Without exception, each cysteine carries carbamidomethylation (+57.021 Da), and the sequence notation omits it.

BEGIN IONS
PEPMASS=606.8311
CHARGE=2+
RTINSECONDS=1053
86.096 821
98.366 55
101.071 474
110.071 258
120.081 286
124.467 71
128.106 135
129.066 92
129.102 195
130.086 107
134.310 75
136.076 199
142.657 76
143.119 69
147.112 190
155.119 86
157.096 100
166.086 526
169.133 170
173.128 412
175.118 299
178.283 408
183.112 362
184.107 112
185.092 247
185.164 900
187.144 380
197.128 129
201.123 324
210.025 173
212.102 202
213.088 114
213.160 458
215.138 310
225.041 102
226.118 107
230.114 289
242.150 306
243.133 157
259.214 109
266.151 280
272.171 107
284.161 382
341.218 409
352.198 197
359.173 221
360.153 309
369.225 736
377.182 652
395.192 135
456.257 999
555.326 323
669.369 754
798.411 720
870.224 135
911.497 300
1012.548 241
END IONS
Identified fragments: 175.118 [y1] | 272.171 [y2] | 369.225 [y3] | 456.257 [y4] | 555.326 [y5] | 669.369 [y6] | 798.411 [y7] | 911.497 [y8] | 1012.548 [y9] | 201.123 [b2] | 352.198 [y3-NH3] | 183.112 [b2-H2O] | 284.161 [b3-H2O] | 173.128 [a2] | 157.096 [internal-SP-CO] | 185.092 [internal-SP] | 187.144 [internal-TL-CO] | 197.128 [internal-TL-H2O] | 215.138 [internal-TL] | 243.133 [internal-LE] | 86.096 [imm. L/I]
Candidate sequences:
  VTTLENVSPPR | firm, 99%
Modified residues: none
Theoretical neutral mass: 1211.6510 Da
Precursor mass error: -2.8 ppm
Bonds covered: 9 of 10
Protein match: Fibronectin (FN1, P02751)
Measured neutral mass: 1211.648 Da
Residues whose order the peaks leave open: V1-T2

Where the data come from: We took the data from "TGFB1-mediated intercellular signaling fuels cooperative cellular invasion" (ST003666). The sample is from Homo sapiens. Sample conditions: material: conditioned medium; strain: leader subpopulation. Proteolysis was carried out with trypsin. MS2 spectra: HCD, acquired on Thermo Orbitrap Fusion Lumos Tribrid.